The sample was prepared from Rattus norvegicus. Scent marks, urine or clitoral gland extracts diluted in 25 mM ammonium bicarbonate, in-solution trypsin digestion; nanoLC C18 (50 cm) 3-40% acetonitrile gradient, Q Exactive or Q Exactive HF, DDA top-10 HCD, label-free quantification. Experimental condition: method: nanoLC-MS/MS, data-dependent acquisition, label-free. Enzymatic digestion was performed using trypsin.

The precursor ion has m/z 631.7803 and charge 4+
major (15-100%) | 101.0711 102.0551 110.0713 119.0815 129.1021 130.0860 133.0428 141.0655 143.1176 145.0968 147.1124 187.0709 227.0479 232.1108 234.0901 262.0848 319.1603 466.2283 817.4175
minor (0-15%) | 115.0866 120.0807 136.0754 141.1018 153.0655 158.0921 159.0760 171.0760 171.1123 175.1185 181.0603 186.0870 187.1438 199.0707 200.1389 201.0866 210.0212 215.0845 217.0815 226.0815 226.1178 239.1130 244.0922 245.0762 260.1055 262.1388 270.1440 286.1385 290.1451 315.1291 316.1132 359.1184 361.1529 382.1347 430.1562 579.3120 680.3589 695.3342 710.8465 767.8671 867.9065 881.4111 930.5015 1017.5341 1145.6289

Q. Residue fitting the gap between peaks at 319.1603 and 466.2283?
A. Gap 147.0680: phenylalanine (F), residue mass 147.0684.

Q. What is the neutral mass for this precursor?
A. The value is 2523.092 Da, the product of (m/z − 1.00728) and 4.

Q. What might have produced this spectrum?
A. TC(cam)VADENAENC(cam)DKSIHTLFGDK
Probability correct: 99%

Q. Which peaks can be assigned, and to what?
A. 262.0848 [b2], 110.0713 [immonium H], 129.1021 [y1-18], 102.0551 [immonium E], 147.1124 [y1], 466.2283 [y4], 319.1603 [y3], 130.0860 [y1-17], 234.0901 [a2], 817.4175 [y7], 133.0428 [immonium C(cam)], 680.3589 [y6], 120.0807 [immonium F], 579.3120 [y5], 262.1388 [y2], 361.1529 [b3], 1017.5341 [y9], 767.8671 [y13^2+], 286.1385 [internal VAD], 430.1562 [internal ADEN], 710.8465 [y12^2+], 315.1291 [internal ENA], 359.1184 [internal DEN], 1145.6289 [y10], 930.5015 [y8], 867.9065 [y15^2+], 316.1132 [internal ADE]

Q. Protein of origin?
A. Albumin (Alb, P02770), residues 76 to 97.

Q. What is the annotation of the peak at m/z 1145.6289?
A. What appears at m/z 1145.6289 is y10, namely the last 10 residues (KSIHTLFGDK), charge 1+.

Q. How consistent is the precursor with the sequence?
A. Compared with the calculated m/z (631.7824), the error amounts to -3.4 ppm.